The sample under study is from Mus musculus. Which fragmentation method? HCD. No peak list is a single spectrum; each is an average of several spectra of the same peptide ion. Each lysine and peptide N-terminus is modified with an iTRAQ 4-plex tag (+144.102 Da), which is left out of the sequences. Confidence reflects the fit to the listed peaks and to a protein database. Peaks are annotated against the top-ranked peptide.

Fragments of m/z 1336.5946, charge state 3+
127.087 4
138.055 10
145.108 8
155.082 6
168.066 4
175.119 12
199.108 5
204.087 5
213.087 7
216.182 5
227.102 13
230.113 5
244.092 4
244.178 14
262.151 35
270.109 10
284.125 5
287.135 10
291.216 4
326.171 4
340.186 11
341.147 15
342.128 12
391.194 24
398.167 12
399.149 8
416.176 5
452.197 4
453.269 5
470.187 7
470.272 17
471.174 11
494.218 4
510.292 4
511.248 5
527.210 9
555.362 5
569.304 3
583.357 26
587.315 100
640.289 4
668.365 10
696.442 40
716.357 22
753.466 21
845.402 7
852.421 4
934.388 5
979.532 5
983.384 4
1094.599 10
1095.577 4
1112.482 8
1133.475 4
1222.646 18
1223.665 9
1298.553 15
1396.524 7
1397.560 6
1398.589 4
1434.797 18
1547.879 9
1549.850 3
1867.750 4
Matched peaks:
y1: 175.12
y2: 262.15
y3: 391.19
y5: 587.32
y6: 716.36
y7: 845.40
b1: 244.18
b3: 470.27
b4: 583.36
b5: 696.44
b6: 753.47
b10: 1222.65
b12: 1434.80
b13: 1547.88
y5-18: 569.30
y12-98: 1396.52
y17-98^2: 983.38
a1: 216.18
a4: 555.36
internal GP-28: 127.09
internal GP: 155.08
internal PE-28: 199.11
internal PD: 213.09
internal PE: 227.10
internal DQ: 244.09
internal GPD: 270.11
internal GPE: 284.13
internal EPV: 326.17
internal PEL: 340.19
internal PDQ: 341.15
internal PED: 342.13
internal GPDQ: 398.17
internal GPED: 399.15
internal PELL: 453.27
internal PEDQ: 470.19
internal PEDE: 471.17
internal PELLG: 510.29
cleaved tag: 145.11
b10+i: 1223.67
Ranked matches:
1) VPELLGPEDQLVLGPDQPEDEVGES[+79.9663]S[+79.9663]EEEPVESR (99%)
Chemical formula: C161[13C]3H261N40[15N]O71P2
Monoisotopic mass: 4006.7619 Da
Taxon: Mus musculus
Stretches of unproven order: P2-E3, P7-Q10, L11-V12, G14-E27, P30-V31